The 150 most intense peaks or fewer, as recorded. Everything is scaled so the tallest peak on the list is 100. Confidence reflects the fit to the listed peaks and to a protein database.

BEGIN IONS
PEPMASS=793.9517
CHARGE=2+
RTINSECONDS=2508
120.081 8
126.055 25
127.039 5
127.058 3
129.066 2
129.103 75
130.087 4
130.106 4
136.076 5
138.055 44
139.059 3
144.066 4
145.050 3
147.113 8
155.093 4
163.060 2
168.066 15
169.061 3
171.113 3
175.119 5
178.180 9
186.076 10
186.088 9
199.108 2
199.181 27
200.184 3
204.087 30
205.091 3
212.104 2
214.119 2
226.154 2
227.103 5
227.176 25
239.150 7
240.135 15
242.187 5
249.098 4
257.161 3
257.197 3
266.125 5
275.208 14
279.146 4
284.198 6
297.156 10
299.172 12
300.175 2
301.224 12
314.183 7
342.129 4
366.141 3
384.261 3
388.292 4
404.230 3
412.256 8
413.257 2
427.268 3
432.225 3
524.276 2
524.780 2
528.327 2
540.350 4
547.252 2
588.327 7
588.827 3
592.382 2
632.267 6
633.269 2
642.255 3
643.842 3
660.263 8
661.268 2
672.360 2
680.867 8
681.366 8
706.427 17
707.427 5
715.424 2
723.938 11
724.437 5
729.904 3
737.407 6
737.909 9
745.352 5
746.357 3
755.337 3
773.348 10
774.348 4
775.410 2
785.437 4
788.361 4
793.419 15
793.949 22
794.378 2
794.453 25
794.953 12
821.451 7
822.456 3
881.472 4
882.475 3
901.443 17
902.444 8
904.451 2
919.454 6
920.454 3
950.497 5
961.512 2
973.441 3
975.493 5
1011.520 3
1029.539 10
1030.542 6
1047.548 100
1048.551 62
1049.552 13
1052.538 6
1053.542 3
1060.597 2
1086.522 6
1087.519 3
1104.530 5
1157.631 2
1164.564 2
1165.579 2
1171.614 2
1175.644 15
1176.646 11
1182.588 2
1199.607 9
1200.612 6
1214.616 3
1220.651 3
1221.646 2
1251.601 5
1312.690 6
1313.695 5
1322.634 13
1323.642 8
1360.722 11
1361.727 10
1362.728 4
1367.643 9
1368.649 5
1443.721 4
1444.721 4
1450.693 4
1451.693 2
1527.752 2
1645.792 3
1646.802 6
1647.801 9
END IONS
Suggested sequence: ILGQKPEDGGGFLKK
Chance of being right: 99%
Chemical formula: C72H119N19O21; Share of listed intensity explained: 56%; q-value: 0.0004; Observed mass: 1585.889 Da; Order not fixed by the main ion series: none
Peak annotations: 147.113 y1; 275.208 y2; 388.292 y3; 592.382 y5; 706.427 y7; 821.451 y8; 950.497 y9; 1047.548 y10; 524.276 y10^2+; 1175.644 y11; 588.327 y11^2+; 1360.722 y13; 680.867 y13^2+; 737.407 y14^2+; 227.176 b2; 284.198 b3; 412.256 b4; 540.350 b5; 881.472 b8; 1052.538 b11; 1199.607 b12; 1312.690 b13; 129.103 y1-H2O; 130.087 y1-NH3; 257.197 y2-H2O; 1029.539 y10-H2O; 1157.631 y11-H2O; 643.842 y12-NH3^2+; 1182.588 b12-NH3; 199.181 a2; 384.261 a4; 1171.614 a12; 785.437 p-NH3^2+; 793.949 p^2+; 299.172 int. LGQ; 314.183 int. GQK; 342.129 int. PED; 427.268 int. LGQK; 120.081 Imm-F; 130.106 y1-H2O iso1; 200.184 a2 iso1; 300.175 int. LGQ iso1; 413.257 b4 iso1; 524.780 y10^2+ iso1; 588.827 y11^2+ iso1; 681.366 y13^2+ iso1; 707.427 y7 iso1; 737.909 y14^2+ iso1; 794.453 p^2+ iso1; 794.953 p^2+ iso2; 822.456 y8 iso1; 882.475 b8 iso1; 1030.542 y10-H2O iso1; 1048.551 y10 iso1; 1049.552 y10 iso2; 1053.542 b11 iso1; 1176.646 y11 iso1; 1200.612 b12 iso1; 1313.695 b13 iso1; 1361.727 y13 iso1; 1362.728 y13 iso2

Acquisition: The proteins were cleaved with trypsin. These are HCD spectra acquired on Orbitrap Fusion Lumos.